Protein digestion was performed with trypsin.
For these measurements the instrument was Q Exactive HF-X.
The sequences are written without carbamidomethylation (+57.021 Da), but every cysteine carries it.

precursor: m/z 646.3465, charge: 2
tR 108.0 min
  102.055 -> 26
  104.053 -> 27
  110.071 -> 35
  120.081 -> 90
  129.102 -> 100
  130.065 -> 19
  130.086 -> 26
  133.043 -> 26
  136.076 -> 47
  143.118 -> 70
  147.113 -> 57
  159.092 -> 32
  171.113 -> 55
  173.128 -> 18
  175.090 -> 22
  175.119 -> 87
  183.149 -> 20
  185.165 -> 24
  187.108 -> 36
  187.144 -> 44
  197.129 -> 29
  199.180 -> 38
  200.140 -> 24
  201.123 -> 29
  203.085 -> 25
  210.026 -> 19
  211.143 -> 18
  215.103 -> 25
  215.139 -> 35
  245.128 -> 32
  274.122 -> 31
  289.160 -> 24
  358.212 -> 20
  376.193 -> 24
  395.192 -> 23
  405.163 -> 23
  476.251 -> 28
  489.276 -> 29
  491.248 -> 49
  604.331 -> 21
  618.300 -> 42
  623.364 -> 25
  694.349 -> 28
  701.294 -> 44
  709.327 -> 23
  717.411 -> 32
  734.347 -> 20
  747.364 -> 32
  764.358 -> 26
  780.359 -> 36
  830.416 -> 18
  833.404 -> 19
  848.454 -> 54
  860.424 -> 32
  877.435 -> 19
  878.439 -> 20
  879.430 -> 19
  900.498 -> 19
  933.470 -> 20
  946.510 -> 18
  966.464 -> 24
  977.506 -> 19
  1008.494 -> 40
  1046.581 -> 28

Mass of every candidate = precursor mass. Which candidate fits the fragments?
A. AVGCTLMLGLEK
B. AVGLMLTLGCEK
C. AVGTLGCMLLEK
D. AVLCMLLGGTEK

Select D (AVLCMLLGGTEK). b and y ion matches: 2 for A, 2 for B, 2 for C and 7 for D.

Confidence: 0.90
Fragment ions: 147.113 = y1 +K, 491.248 = y5, 604.331 = y6 +L, 717.411 = y7 +L, 848.454 = y8 +M, 1008.494 = y9 +C, 171.113 = b2 +AV, 129.102 = y1-18, 130.086 = y1-17, 143.118 = a2, 405.163 = internal-LCM, 102.055 = imm. E, 104.053 = imm. M, 133.043 = imm. C(cam)
Apparently also in the isolation window: DVLSVAFSADNR (2+), giving 175.119 = y1, 215.103 = b2, 289.160 = y2, 709.327 = y6, 780.359 = y7, 879.430 = y8, 966.464 = y9